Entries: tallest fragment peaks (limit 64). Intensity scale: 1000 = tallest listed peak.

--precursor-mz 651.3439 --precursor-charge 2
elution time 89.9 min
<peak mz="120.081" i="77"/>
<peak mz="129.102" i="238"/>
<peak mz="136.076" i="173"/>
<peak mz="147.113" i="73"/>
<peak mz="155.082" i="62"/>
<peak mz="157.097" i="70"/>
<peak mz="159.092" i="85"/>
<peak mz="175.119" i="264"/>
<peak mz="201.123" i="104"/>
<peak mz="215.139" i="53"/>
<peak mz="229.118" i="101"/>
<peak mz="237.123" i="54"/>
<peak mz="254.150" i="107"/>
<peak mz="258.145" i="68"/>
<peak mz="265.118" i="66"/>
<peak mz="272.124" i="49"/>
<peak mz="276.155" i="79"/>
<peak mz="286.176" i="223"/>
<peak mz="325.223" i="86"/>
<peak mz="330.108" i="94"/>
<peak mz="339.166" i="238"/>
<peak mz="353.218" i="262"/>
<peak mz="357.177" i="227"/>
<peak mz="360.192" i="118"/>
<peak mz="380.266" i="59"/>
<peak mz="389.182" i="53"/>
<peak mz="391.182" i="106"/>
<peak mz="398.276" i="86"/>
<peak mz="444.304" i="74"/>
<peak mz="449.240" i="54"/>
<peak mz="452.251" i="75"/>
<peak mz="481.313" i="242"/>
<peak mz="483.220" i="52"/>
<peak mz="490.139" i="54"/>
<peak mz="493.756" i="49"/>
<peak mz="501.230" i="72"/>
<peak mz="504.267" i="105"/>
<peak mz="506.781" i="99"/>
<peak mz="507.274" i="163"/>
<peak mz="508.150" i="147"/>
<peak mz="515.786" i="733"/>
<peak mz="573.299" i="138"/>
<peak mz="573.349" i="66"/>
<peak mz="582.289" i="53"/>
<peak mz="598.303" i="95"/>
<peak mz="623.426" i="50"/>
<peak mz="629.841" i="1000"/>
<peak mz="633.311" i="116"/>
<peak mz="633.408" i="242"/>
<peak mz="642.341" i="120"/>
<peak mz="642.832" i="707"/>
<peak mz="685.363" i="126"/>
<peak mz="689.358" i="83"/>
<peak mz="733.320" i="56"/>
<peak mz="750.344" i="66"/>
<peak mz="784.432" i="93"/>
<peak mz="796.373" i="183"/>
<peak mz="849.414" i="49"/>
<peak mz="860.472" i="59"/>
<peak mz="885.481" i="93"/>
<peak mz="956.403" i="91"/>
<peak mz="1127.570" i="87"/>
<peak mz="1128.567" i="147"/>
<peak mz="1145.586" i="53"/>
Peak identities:
| m/z | ion |
|---|---|
| 175.119 | y1 +R |
| 444.304 | y3 +LR |
| 573.349 | y4 +E |
| 515.786 | y8²⁺ |
| 1145.586 | y9 +D |
| 573.299 | y9²⁺ |
| 157.097 | b1 +(+43.01)-I |
| 272.124 | b2 +D |
| 501.230 | b4 +QT |
| 1127.570 | b9 |
| 685.363 | y5-NH3 |
| 784.432 | y6-NH3 |
| 885.481 | y7-NH3 |
| 506.781 | y8-H2O²⁺ |
| 507.274 | y8-NH3²⁺ |
| 1128.567 | y9-NH3 |
| 483.220 | b4-H2O |
| 582.289 | b5-H2O |
| 129.102 | a1 |
| 642.341 | precursor-H2O²⁺ |
| 642.832 | precursor-NH3²⁺ |
Peptide matches:
1) (+43.01)-IDQTVEELRR (high, 85%)
Monoisotopic mass: 1300.6735 Da
Intensity explained: 39%
Protein: Apolipoprotein A-IV (APOA4, P06727)
Position in protein: 212-221
Precursor neutral mass: 1300.673 Da

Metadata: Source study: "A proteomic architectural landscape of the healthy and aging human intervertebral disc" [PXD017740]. Taxon: Homo sapiens. For digestion, trypsin was used. Peptides were fragmented with HCD and the spectra were recorded on Orbitrap Fusion Lumos.